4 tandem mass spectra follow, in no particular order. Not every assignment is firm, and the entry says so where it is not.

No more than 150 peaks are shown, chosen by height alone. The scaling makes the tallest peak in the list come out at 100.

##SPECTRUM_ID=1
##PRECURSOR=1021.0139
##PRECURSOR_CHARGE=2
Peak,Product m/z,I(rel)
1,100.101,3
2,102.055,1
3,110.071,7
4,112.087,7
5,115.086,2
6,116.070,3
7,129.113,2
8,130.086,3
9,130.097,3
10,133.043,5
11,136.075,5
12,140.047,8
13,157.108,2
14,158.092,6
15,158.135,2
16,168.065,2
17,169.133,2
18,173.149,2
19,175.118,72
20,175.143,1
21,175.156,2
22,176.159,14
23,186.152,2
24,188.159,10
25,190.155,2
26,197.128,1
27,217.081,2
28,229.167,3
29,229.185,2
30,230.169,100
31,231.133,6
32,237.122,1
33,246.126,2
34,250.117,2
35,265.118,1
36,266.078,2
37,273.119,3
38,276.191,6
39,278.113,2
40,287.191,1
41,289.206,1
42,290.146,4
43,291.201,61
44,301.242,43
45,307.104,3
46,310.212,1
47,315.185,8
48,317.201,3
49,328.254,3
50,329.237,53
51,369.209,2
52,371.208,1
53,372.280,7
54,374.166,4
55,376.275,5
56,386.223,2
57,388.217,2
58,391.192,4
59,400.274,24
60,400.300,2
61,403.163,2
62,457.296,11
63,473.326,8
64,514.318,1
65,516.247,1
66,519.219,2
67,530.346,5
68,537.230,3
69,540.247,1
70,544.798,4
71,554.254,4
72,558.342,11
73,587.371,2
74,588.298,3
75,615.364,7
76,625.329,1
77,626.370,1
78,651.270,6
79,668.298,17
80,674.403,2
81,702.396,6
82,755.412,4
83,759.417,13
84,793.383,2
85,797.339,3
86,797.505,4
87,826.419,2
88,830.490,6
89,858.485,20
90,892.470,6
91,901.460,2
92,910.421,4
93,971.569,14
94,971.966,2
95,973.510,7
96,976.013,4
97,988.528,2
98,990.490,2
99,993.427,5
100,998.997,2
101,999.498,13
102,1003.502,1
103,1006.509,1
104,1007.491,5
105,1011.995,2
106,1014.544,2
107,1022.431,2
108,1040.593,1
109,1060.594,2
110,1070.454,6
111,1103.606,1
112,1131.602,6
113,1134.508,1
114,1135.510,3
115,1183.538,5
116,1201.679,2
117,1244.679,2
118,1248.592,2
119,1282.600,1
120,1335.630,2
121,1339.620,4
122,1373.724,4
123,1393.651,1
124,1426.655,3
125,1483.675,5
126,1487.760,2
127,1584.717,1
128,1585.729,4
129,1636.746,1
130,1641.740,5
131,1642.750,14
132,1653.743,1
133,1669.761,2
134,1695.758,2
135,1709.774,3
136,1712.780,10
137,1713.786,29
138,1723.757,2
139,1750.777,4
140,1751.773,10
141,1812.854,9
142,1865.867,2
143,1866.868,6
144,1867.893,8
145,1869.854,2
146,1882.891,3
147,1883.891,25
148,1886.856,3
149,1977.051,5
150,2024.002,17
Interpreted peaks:
ion	m/z
whole tag	230.17
y(1)	175.12
b(1)	329.24
a(1)	301.24
b(2)	400.27
b(8)	858.49
y(5)	668.30
b(9)	971.57
b(7)	759.42
b(4)	558.34
b(3)	457.30
y(16)	1712.78
immonium R-NH3	112.09
a(2)	372.28
b(5)	615.36
y(8)	1070.45
b(6)	702.40
b(10)	1131.60
y(5)-NH3	651.27
y(1)-NH3	158.09
a(8)	830.49
y(15)	1641.74
y(9)	1183.54
y(13)	1483.68
immonium Y	136.08
a(4)	530.35
immonium C(cam)	133.04
b(12)	1373.72
y(2)	290.15
y(3)	391.19
y(4)	554.25
y(7)	910.42
y(3)-NH3	374.17
y(11)	1339.62
y(6)	797.34
y(2)-NH3	273.12
y(4)-NH3	537.23
y(12)	1426.66
y(16)-NH3	1695.76
y(1)-H2O	157.11
b(13)	1487.76
int. C[Carbamidomethyl]LE	403.16
a(6)	674.40
int. NY-CO	250.12
int. NY	278.11
b(11)	1244.68
immonium R	129.11
int. TD	217.08
a(5)	587.37
y(10)	1282.60
y(14)	1584.72
int. YT	265.12
int. LC[Carbamidomethyl]LE	516.25
a(10)	1103.61
immonium E	102.06
int. YT-CO	237.12
Top hit: [TMT6plex]-VAGTGSGVLC[Carbamidomethyl]LENYTDR
How sure: confident
Could also be: -
Elemental formula: C83[13C]4H142N23[15N]O30S
Calculated mass: 2040.0149 Da
Taxon: Nematostella vectensis

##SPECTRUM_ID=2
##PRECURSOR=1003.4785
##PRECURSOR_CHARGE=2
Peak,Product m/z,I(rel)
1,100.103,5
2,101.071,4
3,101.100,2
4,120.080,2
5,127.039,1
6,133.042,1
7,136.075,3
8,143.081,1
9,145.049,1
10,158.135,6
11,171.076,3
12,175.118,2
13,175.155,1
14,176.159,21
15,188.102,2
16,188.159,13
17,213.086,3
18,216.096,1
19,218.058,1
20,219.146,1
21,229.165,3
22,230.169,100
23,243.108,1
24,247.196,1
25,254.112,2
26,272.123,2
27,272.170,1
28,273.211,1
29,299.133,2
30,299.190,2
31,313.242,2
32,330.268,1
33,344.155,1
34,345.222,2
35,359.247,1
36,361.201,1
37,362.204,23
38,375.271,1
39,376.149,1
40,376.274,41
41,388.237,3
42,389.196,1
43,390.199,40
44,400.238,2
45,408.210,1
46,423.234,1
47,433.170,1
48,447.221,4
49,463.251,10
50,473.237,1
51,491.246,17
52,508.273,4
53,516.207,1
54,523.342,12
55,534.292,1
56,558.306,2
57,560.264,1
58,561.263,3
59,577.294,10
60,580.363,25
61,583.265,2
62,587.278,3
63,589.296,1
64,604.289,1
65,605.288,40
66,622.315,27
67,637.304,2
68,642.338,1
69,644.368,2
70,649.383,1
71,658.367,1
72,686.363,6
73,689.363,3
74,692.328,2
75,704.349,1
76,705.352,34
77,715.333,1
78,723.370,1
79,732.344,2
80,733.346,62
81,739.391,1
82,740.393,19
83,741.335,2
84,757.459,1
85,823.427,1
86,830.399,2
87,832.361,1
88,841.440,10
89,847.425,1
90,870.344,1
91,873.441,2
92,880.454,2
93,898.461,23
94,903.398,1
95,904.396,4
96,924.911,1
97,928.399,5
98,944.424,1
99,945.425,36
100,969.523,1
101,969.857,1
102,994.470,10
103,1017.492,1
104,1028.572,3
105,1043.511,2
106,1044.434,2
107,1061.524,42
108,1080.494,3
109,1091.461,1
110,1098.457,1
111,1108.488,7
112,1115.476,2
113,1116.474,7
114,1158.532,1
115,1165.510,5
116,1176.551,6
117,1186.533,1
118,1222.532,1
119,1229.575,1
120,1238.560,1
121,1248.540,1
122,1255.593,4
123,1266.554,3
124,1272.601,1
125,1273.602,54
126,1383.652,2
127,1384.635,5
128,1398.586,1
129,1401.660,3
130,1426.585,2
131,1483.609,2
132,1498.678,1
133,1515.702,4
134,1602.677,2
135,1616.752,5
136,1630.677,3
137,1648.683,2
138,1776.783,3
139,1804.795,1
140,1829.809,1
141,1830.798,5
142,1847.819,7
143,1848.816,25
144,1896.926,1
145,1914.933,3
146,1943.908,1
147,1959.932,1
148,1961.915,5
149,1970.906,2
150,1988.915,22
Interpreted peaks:
ion	m/z
whole tag	230.17
b(4)	733.35
y(9)	1273.60
y(7)	1061.52
y(1)	376.27
b(3)	605.29
b(1)	390.20
b(6)	945.43
a(4)	705.35
y(3)	580.36
a(1)	362.20
y(6)	898.46
y(4)	740.39
b(2)	491.25
y(2)	523.34
precursor-H2O++	994.47
y(5)	841.44
a(2)	463.25
a(3)	577.29
b(7)	1108.49
y(8)	1176.55
y(10)-NH3	1384.64
b(6)-NH3	928.40
b(8)	1165.51
y(12)	1616.75
y(11)	1515.70
immonium Q	101.07
y(9)-H2O	1255.59
a(7)	1080.49
b(3)-H2O	587.28
int. PD	213.09
immonium Y	136.08
b(9)	1266.55
y(10)	1401.66
b(12)	1630.68
y(10)-H2O	1383.65
y(7)-H2O	1043.51
b(11)	1483.61
y(10)-H2O++	692.33
a(12)	1602.68
b(5)	830.40
immonium F	120.08
b(10)	1426.59
y(9)++	637.30
int. TN-CO	188.10
y(6)-H2O	880.45
y(4)-NH3	723.37
b(4)-H2O	715.33
a(10)	1398.59
int. PDY	376.15
b(2)-H2O	473.24
immonium C(cam)	133.04
int. TN	216.10
y(1)-NH3	359.25
a(9)	1238.56
int. NQ	243.11
y(11)-NH3	1498.68
b(7)-NH3	1091.46
int. PDYG	433.17
b(9)-H2O	1248.54
int. TNQ	344.16
int. C[Carbamidomethyl]G	218.06
y(8)-H2O	1158.53
y(5)-H2O	823.43
Top hit: [TMT6plex]-C[Carbamidomethyl]TNQPDYGTC[Carbamidomethyl]GFK[TMT6plex]
How sure: confident
Could also be: -
Elemental formula: C80[13C]8H134N20[15N]2O27S2
Calculated mass: 2004.9439 Da
Taxon: Nematostella vectensis

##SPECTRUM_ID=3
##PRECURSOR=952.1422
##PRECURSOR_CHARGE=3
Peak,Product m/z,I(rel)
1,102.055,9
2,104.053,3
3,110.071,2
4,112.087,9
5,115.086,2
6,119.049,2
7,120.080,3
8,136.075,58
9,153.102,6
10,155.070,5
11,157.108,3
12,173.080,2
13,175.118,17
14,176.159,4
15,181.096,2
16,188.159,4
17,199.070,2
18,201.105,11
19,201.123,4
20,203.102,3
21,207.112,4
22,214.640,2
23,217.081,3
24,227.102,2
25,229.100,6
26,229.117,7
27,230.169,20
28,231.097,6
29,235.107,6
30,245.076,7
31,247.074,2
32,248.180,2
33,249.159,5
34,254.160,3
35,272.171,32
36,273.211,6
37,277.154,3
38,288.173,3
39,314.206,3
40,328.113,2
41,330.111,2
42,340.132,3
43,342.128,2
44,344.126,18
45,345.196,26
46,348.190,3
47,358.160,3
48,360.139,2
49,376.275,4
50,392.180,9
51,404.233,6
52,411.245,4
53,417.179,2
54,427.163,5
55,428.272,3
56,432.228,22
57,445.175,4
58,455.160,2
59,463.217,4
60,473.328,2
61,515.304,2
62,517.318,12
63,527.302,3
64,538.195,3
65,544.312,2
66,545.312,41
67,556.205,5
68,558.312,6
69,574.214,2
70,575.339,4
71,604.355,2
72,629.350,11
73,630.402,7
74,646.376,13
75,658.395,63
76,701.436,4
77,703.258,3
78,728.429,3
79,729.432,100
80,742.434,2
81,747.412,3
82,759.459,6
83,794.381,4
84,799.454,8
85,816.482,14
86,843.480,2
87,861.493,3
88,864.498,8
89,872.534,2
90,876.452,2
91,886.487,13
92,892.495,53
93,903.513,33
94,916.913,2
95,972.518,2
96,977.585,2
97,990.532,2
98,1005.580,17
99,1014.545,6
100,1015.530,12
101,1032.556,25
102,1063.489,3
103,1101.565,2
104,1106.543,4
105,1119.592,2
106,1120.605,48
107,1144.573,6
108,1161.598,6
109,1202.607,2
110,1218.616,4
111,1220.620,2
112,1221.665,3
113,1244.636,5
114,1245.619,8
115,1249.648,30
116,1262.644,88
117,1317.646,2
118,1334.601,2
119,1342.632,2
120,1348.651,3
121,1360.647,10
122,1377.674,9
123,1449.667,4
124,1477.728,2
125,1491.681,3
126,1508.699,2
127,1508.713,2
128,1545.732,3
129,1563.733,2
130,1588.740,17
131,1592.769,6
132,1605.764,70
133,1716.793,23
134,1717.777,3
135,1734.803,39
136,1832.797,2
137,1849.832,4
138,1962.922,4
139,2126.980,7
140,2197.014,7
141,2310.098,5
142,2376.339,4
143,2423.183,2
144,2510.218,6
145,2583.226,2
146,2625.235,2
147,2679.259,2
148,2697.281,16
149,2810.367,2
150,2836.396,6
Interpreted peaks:
ion	m/z
b(5)	729.43
y(11)	1262.64
y(14)	1605.76
b(4)	658.40
immonium Y	136.08
b(6)	892.50
b(8)	1120.61
b(3)	545.31
y(15)	1734.80
y(8)	903.51
y(2)	272.17
b(9)	1249.65
b(1)	345.20
y(9)	1032.56
y(15)-H2O	1716.79
b(2)	432.23
whole tag	230.17
int. PMD	344.13
b(7)	1005.58
y(14)-NH3	1588.74
y(1)	175.12
y(7)	816.48
y(8)-NH3	886.49
y(5)	646.38
a(3)	517.32
y(9)-NH3	1015.53
y(5)-NH3	629.35
int. PM-CO	201.11
y(12)-NH3	1360.65
immonium E	102.06
y(12)	1377.67
immonium R-NH3	112.09
int. YLD	392.18
a(6)	864.50
y(11)-NH3	1245.62
y(7)-NH3	799.45
y(19)	2197.01
a(4)	630.40
int. LD	229.12
int. DE	245.08
a(2)	404.23
y(10)	1161.60
y(4)-NH3	558.31
y(22)	2510.22
int. PM	229.10
int. TE	231.10
int. AY	235.11
b(12)	1592.77
y(6)	759.46
y(9)-H2O	1014.55
y(10)-NH3	1144.57
int. YL-CO	249.16
y(11)-H2O	1244.64
y(20)	2310.10
y(17)	1962.92
a(5)	701.44
y(16)	1849.83
int. AYLD	463.22
int. AY-CO	207.11
y(4)	575.34
int. SL	201.12
y(3)-NH3	411.25
int. PMDT	445.18
y(14)-H2O++	794.38
y(2)-H2O	254.16
y(1)-H2O	157.11
int. TE-CO	203.10
y(18)++	1063.49
y(13)-NH3	1491.68
int. LDE	358.16
int. LAY	348.19
int. YL	277.15
immonium M	104.05
int. PMDTEE	703.26
int. DT	217.08
immonium F	120.08
y(3)	428.27
y(4)++	288.17
b(3)-H2O	527.30
int. SLL	314.21
int. PMDTE	574.21
b(21)	2583.23
y(13)	1508.71
int. DEP	342.13
y(21)	2423.18
y(6)-NH3	742.43
y(16)-NH3	1832.80
y(16)-NH3++	916.91
int. DT-H2O	199.07
a(7)	977.59
y(3)++	214.64
int. TEE	360.14
int. EP	227.10
int. MD	247.07
b(11)	1477.73
Top hit: [TMT6plex]-DSLLAYLDEPMDTEESGLAFRPR
How sure: confident
Could also be: -
Elemental formula: C122[13C]4H197N30[15N]O42S
Calculated mass: 2853.4058 Da
Taxon: Nematostella vectensis

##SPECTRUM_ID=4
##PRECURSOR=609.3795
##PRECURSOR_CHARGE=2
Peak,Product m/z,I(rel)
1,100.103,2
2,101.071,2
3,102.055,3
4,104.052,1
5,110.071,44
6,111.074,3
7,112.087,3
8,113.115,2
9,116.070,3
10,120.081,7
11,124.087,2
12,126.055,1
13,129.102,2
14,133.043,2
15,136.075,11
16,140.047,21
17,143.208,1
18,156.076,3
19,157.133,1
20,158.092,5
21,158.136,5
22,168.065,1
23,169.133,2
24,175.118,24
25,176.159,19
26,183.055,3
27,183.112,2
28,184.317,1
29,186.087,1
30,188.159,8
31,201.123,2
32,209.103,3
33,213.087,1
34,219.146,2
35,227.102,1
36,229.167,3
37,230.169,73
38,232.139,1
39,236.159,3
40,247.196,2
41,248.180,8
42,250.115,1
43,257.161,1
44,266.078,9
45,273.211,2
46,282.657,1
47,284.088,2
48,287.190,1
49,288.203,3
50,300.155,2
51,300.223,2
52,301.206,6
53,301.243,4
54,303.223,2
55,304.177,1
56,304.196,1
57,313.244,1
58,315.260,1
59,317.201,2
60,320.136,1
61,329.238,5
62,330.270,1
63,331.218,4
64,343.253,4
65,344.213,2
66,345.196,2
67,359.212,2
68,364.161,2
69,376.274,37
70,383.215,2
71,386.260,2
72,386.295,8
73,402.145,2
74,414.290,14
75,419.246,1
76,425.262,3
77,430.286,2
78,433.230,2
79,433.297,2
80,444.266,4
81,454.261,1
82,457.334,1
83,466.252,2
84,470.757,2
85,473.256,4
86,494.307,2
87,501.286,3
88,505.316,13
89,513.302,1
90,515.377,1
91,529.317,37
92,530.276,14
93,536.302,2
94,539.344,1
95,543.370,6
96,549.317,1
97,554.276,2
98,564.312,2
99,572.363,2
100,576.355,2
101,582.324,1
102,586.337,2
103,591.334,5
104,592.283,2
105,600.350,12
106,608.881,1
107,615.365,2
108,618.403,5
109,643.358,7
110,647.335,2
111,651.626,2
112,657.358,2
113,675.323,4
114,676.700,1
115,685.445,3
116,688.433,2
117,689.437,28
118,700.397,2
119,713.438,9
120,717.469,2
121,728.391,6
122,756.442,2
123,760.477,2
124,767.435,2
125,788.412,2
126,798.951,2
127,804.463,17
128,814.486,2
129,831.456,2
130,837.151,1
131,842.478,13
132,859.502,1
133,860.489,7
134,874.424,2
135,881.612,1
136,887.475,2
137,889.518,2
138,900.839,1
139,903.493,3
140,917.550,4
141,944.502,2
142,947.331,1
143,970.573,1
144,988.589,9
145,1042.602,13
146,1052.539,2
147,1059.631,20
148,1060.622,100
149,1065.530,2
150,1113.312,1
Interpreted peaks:
ion	m/z
whole tag	230.17
y(1)	376.27
b(3)	529.32
y(4)	689.44
y(5)	804.46
b(2)	414.29
b(6)	842.48
y(2)	505.32
b(4)	600.35
b(5)	713.44
a(2)	386.30
b(1)	301.21
y(3)	618.40
y(6)	917.55
a(5)	685.45
immonium E	102.06
a(6)	814.49
int. LDA	300.16
a(1)	273.21
Top hit: [TMT6plex]-ALDALEK[TMT6plex]
How sure: likely
Could also be: [TMT6plex]-ALADLEK[TMT6plex], unlikely

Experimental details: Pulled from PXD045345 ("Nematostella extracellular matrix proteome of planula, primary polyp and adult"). Material from Nematostella vectensis was analysed. Mesoglea decellularized with N-lauryl-sarcosinate and water washes; proteins solubilized in 1 M DTT at 90 °C, TCA precipitated, SP3 trypsin digestion, TMT10plex labelling pooled as TMT9plex, offline high pH RP fractionation, LC-MS/MS on Q Exactive. Experimental condition: material: decellularized mesoglea (extracellular matrix). Digestion of the proteins employed trypsin. The data come from Q Exactive.